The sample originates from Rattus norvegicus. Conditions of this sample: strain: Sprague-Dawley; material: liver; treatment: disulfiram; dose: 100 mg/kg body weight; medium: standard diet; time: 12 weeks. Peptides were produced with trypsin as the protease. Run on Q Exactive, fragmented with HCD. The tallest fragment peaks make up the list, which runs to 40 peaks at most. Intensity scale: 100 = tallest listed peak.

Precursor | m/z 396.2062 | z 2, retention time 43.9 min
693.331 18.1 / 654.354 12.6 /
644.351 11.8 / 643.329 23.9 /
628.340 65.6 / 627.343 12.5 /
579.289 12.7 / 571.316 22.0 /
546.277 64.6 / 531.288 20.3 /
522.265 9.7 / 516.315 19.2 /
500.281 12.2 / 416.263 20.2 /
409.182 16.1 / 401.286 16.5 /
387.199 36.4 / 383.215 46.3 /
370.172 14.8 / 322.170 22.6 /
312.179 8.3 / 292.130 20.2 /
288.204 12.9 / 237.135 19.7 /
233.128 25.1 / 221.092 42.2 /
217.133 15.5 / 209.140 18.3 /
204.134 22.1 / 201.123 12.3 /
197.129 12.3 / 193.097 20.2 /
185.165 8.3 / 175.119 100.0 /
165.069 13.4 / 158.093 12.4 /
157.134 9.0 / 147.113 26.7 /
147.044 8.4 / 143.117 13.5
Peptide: YGALPDR [99%]
Molecular formula: C35H54N10O11
Calculated monoisotopic mass: 790.3974 Da
Bonds covered: 5 of 6
Protein match: Immunoglobulin-binding protein 1 (Igbp1, O08836)
Position in protein: 278-284
Species: Rattus norvegicus
Observed mass: 790.398 Da
Order not fixed by the main ion series: P5-D6
Annotation: 158.093 is y1-NH3; 175.119 is y1; 193.097 is a2; 221.092 is b2; 292.130 is b3; 370.172 is y3-NH3; 387.199 is y3; 500.281 is y4; 571.316 is y5; 628.340 is y6